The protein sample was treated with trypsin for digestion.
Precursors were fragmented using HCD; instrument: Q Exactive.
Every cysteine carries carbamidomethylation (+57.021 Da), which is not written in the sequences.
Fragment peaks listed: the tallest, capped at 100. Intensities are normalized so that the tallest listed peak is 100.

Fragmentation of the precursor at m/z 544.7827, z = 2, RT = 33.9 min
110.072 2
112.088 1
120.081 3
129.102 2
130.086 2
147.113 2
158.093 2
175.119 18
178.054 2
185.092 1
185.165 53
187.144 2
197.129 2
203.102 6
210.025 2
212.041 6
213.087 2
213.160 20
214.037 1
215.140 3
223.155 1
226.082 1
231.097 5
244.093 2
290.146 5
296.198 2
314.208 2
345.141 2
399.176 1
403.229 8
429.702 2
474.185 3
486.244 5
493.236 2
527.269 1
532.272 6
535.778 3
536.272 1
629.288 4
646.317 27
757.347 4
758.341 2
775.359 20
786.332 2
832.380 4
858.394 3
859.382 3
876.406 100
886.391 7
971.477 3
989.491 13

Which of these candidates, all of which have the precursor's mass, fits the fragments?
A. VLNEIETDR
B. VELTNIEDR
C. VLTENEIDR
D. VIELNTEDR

VLTENEIDR, option C. Number of matched b and y ions: 5 for A, 5 for B, 10 for C and 5 for D.

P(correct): 0.99
Assigned peaks: 112.088 imm(R-NH3), 158.093 y1-NH3, 175.119 y1, 185.165 a2, 187.144 internal LT-CO, 197.129 internal LT-H2O, 203.102 internal TE-CO, 213.087 internal TE-H2O, 213.160 b2, 215.140 internal LT, 226.082 internal EN-H2O, 231.097 internal TE, 244.093 internal EN, 290.146 y2, 296.198 b3-H2O, 314.208 b3, 345.141 internal TEN, 403.229 y3, 429.702 y7-H2O 2+, 474.185 internal TENE, 486.244 y8-H2O 2+, 532.272 y4, 535.778 precursor-H2O 2+, 536.272 precursor-NH3 2+, 629.288 y5-NH3, 646.317 y5, 757.347 y6-H2O, 775.359 y6, 858.394 y7-H2O, 859.382 y7-NH3, 876.406 y7, 971.477 y8-H2O, 989.491 y8